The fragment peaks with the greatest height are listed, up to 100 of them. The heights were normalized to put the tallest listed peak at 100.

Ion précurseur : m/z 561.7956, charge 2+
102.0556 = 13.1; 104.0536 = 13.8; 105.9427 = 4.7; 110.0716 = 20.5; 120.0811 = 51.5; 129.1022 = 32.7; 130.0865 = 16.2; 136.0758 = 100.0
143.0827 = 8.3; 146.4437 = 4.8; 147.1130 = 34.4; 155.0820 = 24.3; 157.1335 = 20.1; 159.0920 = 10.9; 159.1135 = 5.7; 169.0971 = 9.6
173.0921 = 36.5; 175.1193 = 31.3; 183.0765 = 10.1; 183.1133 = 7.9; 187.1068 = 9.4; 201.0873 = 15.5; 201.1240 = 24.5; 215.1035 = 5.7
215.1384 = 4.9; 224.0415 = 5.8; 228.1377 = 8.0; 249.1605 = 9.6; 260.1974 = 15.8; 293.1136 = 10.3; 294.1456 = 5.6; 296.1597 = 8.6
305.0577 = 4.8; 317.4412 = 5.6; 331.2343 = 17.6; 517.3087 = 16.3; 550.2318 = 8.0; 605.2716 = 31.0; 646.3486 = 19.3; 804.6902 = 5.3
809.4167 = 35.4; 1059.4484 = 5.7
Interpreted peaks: [(102.06, "a(1)+"), (129.10, "y(1)-H2O+"), (130.09, "y(1)-NH3+"), (136.08, "immonium Y"), (147.11, "y(1)+"), (159.09, "immonium W"), (173.09, "a(2)+"), (183.08, "b(2)-H2O+"), (201.09, "b(2)+"), (260.20, "y(2)+"), (293.11, "internal-YE"), (296.16, "b(3)-H2O+"), (331.23, "y(3)+"), (517.31, "y(4)+"), (550.23, "internal-YEWA"), (809.42, "y(6)+")]
Putative IDs: {"EALYEWALK": 0.99}
Modifications: none
Precursor error: +0.8 ppm
Matched intensity: 52%
Protein: Uncharacterized oxidoreductase DltE (dltE, P39577)
Species: Bacillus subtilis
Order not fixed by the main ion series: E1-A2, Y4-E5

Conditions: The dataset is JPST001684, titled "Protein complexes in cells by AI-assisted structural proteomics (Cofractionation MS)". Sample species: Bacillus subtilis subsp. subtilis str. 168. Experimental condition: strain: 168. Proteolytic enzyme: trypsin. The spectra were recorded on Q Exactive.